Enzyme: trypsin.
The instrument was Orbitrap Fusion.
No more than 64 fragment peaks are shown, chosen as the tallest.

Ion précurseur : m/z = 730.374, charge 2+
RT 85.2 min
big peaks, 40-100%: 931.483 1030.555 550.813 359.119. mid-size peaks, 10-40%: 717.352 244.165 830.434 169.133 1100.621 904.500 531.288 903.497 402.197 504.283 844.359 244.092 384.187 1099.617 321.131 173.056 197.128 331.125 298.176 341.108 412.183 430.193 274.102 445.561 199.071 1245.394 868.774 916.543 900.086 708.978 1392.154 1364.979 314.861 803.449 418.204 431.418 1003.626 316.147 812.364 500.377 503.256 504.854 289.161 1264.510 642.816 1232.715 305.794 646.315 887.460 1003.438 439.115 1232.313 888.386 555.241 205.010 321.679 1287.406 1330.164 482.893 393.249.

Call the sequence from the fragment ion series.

Precursor (2+) at m/z 730.374: neutral mass 1458.733 Da.

y series (read from the C-terminus; start 19.018, water plus a proton):
y2 289.161: +270.143 = a gap that may be N + R (this step gives no order)
y3 418.204: +129.043 = E
y4 531.288: +113.084 = L/I
y5 646.315: +115.027 = D
y6 717.352: +71.037 = A
y7 830.434: +113.082 = L/I
y8 931.483: +101.049 = T
y9 1030.555: +99.072 = V
Last y ion to MH+: 429.19 = a gap, left open

b-ion ladder, read starting at the N-terminus, from a single proton (1.007):
b ion 274.102: +273.095 = a gap that may be S + W (this step gives no order)
b ion 331.125: +57.023 = G
b ion 430.193: +99.068 = V

What the steps support is <273.095>GVVTLADLE<270.143>; they leave the rest open. Each L may be isoleucine.

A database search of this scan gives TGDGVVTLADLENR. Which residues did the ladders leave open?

- TGD: calculated 273.096, observed 273.095
- NR: calculated 270.144, observed 270.143
Peptide mass: 1458.731 Da (calculated).

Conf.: secure, 99%
Ion assignments: 289.161 (y2); 418.204 (y3); 531.288 (y4); 646.315 (y5); 717.352 (y6); 830.434 (y7); 931.483 (y8); 1030.555 (y9); 274.102 (b3); 331.125 (b4); 430.193 (b5); 412.183 (b5-H2O); 402.197 (a5)